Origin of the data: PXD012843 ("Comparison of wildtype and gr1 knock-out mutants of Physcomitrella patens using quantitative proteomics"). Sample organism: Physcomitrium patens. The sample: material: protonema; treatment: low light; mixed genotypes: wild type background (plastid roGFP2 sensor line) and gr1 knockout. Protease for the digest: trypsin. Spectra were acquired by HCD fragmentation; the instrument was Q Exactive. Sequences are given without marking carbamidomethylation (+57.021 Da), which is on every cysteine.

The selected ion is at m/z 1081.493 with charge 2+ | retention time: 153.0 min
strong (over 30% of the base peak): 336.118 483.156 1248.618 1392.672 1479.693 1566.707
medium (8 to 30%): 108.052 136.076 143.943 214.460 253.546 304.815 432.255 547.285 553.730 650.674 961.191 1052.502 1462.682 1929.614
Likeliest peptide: DGYM[+15.9949]ISSGSPVNDYIDSAVR
Confidence in the match: 90%
Modified residues: oxidation on M4; Formula: C91H140N24O35S; Monoisotopic mass: 2160.9634 Da; Explained intensity: 66%; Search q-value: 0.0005
What each peak is: 1248.62 [y11], 483.16 [b4], 336.12 [b3], 1479.69 [y14], 1392.67 [y13], 1052.50 [y9], 432.26 [y4], 136.08 [Imm-Y], 547.29 [y5], 1462.68 [y14-17]